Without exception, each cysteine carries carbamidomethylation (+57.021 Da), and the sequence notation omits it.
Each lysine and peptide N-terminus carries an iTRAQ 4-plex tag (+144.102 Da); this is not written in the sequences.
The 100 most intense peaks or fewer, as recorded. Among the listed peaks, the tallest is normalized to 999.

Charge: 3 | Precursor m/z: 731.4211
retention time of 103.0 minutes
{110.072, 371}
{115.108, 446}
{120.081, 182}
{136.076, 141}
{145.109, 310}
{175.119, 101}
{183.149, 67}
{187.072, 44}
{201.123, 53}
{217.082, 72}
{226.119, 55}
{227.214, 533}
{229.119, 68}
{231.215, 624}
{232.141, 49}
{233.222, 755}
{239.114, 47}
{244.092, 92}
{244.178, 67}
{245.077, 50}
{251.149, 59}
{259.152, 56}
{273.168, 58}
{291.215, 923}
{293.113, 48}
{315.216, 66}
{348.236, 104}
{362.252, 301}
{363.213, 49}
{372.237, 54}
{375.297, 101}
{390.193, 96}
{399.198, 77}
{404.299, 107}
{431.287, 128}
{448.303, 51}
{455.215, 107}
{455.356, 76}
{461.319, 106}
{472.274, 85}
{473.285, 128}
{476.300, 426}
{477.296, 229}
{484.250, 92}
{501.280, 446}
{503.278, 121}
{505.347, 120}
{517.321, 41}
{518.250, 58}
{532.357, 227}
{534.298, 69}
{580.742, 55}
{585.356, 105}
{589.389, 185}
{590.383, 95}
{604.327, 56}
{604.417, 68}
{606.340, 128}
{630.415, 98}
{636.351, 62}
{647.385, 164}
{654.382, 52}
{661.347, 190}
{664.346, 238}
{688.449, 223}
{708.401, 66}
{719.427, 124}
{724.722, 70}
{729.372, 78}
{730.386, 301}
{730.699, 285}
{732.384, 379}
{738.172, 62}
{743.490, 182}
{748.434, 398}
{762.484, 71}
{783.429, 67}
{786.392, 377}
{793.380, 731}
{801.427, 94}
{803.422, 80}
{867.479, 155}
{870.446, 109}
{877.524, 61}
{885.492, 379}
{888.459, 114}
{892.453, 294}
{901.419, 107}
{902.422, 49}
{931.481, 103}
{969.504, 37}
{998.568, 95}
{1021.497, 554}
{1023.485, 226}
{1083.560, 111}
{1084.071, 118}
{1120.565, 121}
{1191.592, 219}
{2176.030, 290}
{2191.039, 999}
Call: FALIVAQDELADGTVTLK, strong, 90%
Mods: only the fixed ones; Formula: C94[13C]6H166N22[15N]2O30; Share of listed intensity explained: 18%; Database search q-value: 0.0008; Neutral mass: 2191.241 Da
Assigned peaks:
115.108  tag reporter
120.081  F immonium
145.109  tag ion
291.215  y1
363.213  b2
404.299  y2
448.303  a3
476.300  b3
505.347  y3
589.389  b4
604.417  y4
688.449  b5
762.484  y6
877.524  y7
Likely also present: VPMLSESVSEGTLLEWK/3 at m/z 731.73, with b3 472.274, y2 477.296, b4 585.356, y3 606.340, y4 719.427, b6 801.427, b7 888.459

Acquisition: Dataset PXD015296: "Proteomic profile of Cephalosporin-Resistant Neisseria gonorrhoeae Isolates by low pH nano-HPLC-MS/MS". In terms of species, the sample is from Neisseria gonorrhoeae. Cells grown 20 h on GC agar, lysed in urea/SDS with sonication, reduced, alkylated, acetone-precipitated, trypsin-digested, iTRAQ 4plex labelled and pooled; high-pH RP fractionation into 12 fractions; nano-LC C18 on Q Exactive. The sample: material: cells; medium: GC agar; time: 20 h growth; extract: whole-cell lysate, tryptic peptides; itraq channels: reference strain ATCC 49226 (114) and three cephalosporin-resistant clinical isolates (115, 116, 117). The digest was prepared with trypsin. For these measurements the instrument was Q Exactive.